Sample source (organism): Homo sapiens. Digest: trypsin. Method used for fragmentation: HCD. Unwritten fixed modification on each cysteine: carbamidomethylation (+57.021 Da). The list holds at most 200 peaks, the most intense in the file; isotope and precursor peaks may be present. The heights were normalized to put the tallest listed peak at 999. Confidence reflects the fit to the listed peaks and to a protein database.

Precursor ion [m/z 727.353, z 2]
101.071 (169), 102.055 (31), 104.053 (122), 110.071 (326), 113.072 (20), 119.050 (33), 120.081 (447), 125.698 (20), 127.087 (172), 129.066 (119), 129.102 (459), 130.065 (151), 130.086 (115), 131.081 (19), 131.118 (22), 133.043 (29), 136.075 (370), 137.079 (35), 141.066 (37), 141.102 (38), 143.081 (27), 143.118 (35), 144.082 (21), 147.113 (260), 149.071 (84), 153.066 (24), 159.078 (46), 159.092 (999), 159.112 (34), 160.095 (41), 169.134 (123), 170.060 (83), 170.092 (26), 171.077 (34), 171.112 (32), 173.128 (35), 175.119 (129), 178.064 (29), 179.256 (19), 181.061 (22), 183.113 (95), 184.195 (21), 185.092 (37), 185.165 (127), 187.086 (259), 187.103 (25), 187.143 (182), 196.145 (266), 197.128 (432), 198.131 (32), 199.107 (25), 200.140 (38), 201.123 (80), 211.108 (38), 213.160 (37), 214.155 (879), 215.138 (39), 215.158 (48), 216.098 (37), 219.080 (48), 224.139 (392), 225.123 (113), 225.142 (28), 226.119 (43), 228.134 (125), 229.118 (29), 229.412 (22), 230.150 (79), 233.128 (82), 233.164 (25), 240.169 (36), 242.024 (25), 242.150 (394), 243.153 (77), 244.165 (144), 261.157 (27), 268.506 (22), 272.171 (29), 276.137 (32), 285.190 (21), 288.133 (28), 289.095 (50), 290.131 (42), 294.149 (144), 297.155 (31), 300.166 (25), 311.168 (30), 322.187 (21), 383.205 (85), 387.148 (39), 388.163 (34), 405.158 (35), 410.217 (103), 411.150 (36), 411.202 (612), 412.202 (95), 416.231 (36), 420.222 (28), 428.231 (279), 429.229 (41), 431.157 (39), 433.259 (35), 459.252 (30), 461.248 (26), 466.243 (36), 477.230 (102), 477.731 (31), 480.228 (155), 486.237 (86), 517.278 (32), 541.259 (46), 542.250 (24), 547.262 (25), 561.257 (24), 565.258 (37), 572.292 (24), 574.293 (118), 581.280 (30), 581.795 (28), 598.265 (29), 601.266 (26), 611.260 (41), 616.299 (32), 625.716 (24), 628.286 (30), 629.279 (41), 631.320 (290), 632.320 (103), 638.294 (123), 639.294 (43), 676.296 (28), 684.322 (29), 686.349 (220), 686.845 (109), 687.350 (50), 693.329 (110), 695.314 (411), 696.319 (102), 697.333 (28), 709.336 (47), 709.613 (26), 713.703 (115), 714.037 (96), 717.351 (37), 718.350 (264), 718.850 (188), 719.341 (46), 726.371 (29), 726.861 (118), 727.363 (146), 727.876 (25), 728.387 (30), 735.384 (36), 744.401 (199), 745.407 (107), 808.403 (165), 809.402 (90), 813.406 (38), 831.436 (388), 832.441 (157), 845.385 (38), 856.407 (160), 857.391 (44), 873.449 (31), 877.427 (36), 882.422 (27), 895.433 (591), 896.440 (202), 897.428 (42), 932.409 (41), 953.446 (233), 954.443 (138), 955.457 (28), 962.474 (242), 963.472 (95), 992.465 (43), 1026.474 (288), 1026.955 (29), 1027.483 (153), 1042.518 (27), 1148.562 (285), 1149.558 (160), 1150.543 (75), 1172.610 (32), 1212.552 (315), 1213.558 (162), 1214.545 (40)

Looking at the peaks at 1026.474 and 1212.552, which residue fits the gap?
The observed gap, 186.078, agrees with the residue mass of tryptophan (W), 186.079.

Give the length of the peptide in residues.
Number of residues: 12.

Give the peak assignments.
101.071 = a1 | 104.053 = Imm-M | 129.102 = y1-H2O | 130.086 = y1-NH3 | 143.118 = int LG-CO | 147.113 = y1 | 159.092 = Imm-W | 160.095 = Imm-W 13C | 171.112 = int LG | 173.128 = int SL-CO | 183.113 = int SL-H2O | 201.123 = int SL | 214.155 = a2 | 215.158 = a2 13C | 216.098 = int GGT | 219.080 = int MS | 224.139 = b2-H2O | 225.123 = b2-NH3 | 225.142 = b2-H2O 13C | 228.134 = int LGG | 230.150 = y2-CH4SO | 242.150 = b2 | 243.153 = b2 13C | 276.137 = y2-H2O | 288.133 = int TW | 294.149 = y2 | 387.148 = int WMS-H2O | 405.158 = int WMS | 410.217 = b3-H2O | 411.202 = b3-NH3 | 412.202 = b3-NH3 13C | 416.231 = y3-CH4SO | 428.231 = b3 | 480.228 = y3 | 517.278 = y4-CH4SO | 541.259 = b4-H2O | 542.250 = b4-NH3 | 581.280 = y4 | 598.265 = y10-NH3++ | 628.286 = b5-H2O | 629.279 = b5-NH3 | 631.320 = y6-CH4SO | 632.320 = y6-CH4SO 13C | 638.294 = y5 | 639.294 = y5 13C | 695.314 = y6 | 696.319 = y6 13C | 718.350 = precursor-H2O++ | 718.850 = precursor-H2O++ 13C | 744.401 = y7-CH4SO | 745.407 = y7-CH4SO 13C | 808.403 = y7 | 809.402 = y7 13C | 831.436 = y8-CH4SO | 832.441 = y8-CH4SO 13C | 856.407 = b8-NH3 | 877.427 = y8-H2O | 895.433 = y8 | 896.440 = y8 13C | 962.474 = y9-CH4SO | 963.472 = y9-CH4SO 13C | 1026.474 = y9 | 1027.483 = y9 13C | 1148.562 = y10-CH4SO | 1149.558 = y10-CH4SO 13C | 1212.552 = y10 | 1213.558 = y10 13C

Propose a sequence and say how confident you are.
QLWMSLGGTWM(ox)K
Estimated probability: 99%

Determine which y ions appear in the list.
y1, y2, y3, y4, y5, y6, y7, y8, y9 and y10.

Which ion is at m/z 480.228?
m/z 480.228 is identified as y3, representing the last 3 residues (WMK), charge 1+.

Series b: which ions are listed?
b2 and b3.

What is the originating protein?
Epidermal growth factor receptor kinase substrate 8 (EPS8, Q12929), residues 404 to 415.